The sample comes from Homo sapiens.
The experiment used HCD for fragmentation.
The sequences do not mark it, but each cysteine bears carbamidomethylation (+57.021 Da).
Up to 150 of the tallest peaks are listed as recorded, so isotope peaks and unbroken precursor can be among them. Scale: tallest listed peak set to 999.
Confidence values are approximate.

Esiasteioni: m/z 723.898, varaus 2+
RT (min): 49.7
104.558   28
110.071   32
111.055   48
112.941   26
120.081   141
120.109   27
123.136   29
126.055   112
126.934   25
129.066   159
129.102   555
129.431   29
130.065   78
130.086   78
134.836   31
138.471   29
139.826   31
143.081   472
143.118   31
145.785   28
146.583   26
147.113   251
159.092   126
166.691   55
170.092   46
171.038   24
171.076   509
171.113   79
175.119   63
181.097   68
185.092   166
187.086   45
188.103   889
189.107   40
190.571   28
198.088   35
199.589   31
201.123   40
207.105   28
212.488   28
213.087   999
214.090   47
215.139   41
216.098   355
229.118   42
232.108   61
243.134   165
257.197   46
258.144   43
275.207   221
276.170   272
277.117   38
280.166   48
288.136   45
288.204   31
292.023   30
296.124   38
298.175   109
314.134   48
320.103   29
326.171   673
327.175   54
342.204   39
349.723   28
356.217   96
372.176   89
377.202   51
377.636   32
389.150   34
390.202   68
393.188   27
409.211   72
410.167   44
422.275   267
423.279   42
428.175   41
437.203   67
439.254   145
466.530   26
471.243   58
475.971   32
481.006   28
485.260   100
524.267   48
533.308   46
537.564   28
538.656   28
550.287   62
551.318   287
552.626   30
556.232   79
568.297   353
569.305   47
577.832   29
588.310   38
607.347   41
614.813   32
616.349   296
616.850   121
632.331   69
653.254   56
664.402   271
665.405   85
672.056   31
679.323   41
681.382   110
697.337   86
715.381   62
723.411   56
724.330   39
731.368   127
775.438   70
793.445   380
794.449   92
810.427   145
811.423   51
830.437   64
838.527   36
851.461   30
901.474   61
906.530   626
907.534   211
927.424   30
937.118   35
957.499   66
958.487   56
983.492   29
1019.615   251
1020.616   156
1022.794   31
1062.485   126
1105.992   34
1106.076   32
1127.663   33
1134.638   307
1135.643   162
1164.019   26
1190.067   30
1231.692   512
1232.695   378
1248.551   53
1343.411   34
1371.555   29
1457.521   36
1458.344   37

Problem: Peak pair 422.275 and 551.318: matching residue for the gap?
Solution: Gap: 129.043 | Match: glutamate (E) | Residue mass: 129.043

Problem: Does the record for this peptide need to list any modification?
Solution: Nope.

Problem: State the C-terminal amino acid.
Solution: Lysine [K].

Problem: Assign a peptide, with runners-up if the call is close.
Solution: NTPDILEIEFKK
Confidence in the match: very strong

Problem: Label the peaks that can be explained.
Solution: 147.113 y1 +K, 275.207 y2 +K, 422.275 y3 +F, 551.318 y4 +E, 664.402 y5 +I, 793.445 y6 +E, 906.530 y7 +L, 1019.615 y8 +I, 1134.638 y9 +D, 1231.692 y10 +P, 616.349 y10^2+, 216.098 b2 +NT, 428.175 b4 +PD, 129.102 y1-H2O, 130.086 y1-NH3, 257.197 y2-H2O, 533.308 y4-H2O, 775.438 y6-H2O, 607.347 y10-H2O^2+, 198.088 b2-H2O, 296.124 b3-NH3, 410.167 b4-H2O, 188.103 a2, 715.381 p-NH3^2+, 314.134 int. TPD, 326.171 int. PDI, 342.204 int. DIL, 356.217 int. ILE, 372.176 int. EIE, 390.202 int. IEF, 439.254 int. PDIL, 471.243 int. DILE, 485.260 int. LEIE, 568.297 int. PDILE, 681.382 int. PDILEI, 120.081 imm F, 189.107 a2 isotope, 327.175 int. PDI isotope, 423.279 y3 isotope, 569.305 int. PDILE isotope, 616.850 y10^2+ isotope, 665.405 y5 isotope, 794.449 y6 isotope, 907.534 y7 isotope, 1020.616 y8 isotope, 1135.643 y9 isotope, 1232.695 y10 isotope

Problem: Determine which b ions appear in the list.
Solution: b2 and b4.

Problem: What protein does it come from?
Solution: Argininosuccinate synthase (ASS1, P00966), residues 218 to 229.

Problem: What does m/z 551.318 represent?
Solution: That's y4 at m/z 551.318, in other words the last 4 residues (EFKK), charge 1+.

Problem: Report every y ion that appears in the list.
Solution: y1, y2, y3, y4, y5, y6, y7, y8, y9 and y10.